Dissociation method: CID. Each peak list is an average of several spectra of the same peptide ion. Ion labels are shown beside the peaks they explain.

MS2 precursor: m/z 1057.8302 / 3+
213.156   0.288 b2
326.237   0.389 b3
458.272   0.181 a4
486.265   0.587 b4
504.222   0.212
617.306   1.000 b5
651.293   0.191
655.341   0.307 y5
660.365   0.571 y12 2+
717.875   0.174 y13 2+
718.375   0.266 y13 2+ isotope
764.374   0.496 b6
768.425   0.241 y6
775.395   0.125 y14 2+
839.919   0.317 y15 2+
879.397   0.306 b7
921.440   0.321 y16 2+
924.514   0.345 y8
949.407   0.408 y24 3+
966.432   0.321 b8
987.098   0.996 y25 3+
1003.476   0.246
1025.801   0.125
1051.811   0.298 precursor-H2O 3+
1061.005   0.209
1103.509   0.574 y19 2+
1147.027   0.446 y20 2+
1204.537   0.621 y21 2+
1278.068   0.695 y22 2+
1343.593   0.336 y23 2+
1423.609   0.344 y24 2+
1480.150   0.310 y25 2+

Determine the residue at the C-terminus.
Arginine, written R.

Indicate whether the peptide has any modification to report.
Yes, the following: carbamidomethylation on C4.

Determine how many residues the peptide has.
It has 27 residues.

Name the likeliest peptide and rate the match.
VIIC[Carbamidomethyl]MFDSSNYYEDDPNLAGVIHTIER
Confidence in the match: confident